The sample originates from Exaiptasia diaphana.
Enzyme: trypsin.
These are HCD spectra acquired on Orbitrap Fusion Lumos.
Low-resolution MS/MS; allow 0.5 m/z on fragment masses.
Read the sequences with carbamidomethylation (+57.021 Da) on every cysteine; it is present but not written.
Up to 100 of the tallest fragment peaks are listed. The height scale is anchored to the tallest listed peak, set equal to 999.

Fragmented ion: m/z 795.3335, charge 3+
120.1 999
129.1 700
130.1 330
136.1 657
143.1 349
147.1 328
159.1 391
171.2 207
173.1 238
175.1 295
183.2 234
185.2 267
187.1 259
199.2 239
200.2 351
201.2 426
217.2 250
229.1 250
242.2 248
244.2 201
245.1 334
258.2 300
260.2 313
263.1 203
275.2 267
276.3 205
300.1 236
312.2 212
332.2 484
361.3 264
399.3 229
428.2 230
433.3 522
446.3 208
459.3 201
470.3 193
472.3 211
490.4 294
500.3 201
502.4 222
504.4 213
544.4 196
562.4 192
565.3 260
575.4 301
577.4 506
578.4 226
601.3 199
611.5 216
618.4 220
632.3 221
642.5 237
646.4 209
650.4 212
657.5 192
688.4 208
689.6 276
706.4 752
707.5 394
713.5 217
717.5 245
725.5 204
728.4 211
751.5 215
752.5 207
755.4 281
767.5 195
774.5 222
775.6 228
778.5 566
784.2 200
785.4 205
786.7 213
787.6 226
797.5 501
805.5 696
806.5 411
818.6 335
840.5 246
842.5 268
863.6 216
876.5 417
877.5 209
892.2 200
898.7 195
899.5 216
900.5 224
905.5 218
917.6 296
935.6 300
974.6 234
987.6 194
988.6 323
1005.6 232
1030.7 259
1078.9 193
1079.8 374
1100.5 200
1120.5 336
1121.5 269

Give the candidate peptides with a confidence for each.
GDSYCGNYEAFDEAVESETLK
Posterior probability: 99%
Other possibilities: none

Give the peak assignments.
F immonium at 120.1, y1-H2O at 129.1, Y immonium at 136.1, y1 at 147.1, b2 at 173.1, y2-H2O at 242.2, y2 at 260.2, y3 at 361.3, y4-H2O at 472.3, y4 at 490.4, y5 at 577.4, y5+i at 578.4, y6-H2O at 688.4, y6 at 706.4, y6+i at 707.5, y7 at 805.5, y7+i at 806.5, y8 at 876.5, y8+i at 877.5, y9 at 1005.6, y10 at 1120.5, y10+i at 1121.5